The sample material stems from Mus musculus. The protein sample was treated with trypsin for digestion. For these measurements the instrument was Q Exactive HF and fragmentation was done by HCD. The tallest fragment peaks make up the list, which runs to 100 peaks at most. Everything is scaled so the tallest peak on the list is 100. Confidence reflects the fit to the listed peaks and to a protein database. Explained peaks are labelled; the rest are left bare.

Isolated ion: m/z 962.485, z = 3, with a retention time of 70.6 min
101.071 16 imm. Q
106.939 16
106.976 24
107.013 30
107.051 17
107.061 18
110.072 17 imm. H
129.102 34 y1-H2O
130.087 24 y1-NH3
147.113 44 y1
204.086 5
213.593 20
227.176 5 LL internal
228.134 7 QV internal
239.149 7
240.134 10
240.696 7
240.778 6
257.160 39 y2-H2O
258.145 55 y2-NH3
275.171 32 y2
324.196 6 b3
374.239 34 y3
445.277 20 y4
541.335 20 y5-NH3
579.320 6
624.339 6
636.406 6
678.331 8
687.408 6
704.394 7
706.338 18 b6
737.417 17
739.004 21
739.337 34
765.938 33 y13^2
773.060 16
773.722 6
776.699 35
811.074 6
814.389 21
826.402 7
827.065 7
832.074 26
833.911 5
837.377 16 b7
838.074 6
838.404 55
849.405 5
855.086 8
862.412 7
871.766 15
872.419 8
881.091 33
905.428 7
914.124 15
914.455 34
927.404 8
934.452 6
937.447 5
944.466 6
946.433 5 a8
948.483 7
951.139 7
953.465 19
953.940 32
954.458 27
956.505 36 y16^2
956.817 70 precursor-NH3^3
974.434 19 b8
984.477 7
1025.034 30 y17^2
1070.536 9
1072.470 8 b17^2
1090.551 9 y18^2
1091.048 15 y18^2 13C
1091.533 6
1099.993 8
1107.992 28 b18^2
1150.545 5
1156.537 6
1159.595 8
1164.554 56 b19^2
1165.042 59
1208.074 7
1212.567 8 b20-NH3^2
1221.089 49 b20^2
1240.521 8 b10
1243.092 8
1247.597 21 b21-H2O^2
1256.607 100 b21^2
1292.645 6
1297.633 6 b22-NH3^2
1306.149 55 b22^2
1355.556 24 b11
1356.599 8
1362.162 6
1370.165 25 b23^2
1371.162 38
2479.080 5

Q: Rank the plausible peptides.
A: [Gln->pyro-Glu]-QLVMNHMHHEDQQVRYNALLAVQK
Reliability: near certain

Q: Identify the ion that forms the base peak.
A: Ion: b21^2. m/z: 1256.607. Corresponds to the first 21 residues (QLVMNHMHHEDQQVRYNALLA), charge 2+.

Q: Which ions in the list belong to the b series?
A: b3, b6, b7, b8, b10, b11, b17, b18, b19, b20, b21, b22 and b23.

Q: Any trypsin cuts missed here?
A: The enzyme failed to cut after R15, giving a count of 1.

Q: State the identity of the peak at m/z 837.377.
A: The annotation at m/z 837.377 is b7, which stands for the first 7 residues (QLVMNHM), charge 1+.